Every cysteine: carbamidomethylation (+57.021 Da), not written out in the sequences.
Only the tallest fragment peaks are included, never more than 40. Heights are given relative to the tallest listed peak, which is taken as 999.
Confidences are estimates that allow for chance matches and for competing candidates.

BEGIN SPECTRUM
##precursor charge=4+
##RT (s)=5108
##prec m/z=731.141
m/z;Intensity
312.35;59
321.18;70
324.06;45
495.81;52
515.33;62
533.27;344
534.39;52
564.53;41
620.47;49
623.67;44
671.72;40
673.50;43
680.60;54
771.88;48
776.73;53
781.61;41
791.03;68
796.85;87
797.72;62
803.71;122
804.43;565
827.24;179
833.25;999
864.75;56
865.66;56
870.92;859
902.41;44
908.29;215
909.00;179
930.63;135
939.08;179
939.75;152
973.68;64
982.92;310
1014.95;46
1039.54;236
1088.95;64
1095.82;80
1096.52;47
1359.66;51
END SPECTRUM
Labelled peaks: y3 (321.18), y5 (533.27), y13 (1359.66), y13²⁺ (680.60), y22³⁺ (803.71), y23³⁺ (833.25), y24³⁺ (870.92), y25³⁺ (908.29), b3 (312.35), b14²⁺ (781.61), b22³⁺ (796.85), y23-NH3³⁺ or y23-H2O³⁺ (827.24), y5 iso1 (534.39)
Peptide: TPILSPQRPLTTQQPQSGTLKDPDSSK isolated at M+1, 75%

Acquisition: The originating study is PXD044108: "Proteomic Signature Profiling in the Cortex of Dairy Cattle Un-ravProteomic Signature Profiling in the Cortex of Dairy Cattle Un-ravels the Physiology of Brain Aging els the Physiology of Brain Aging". The sample is from Bos taurus. Sample details: material: brain cortex; health: healthy; treatment: aged (16-24 years). The protease used was trypsin. Acquisition: CID on LTQ Orbitrap. Fragment m/z values are accurate only to about 0.5.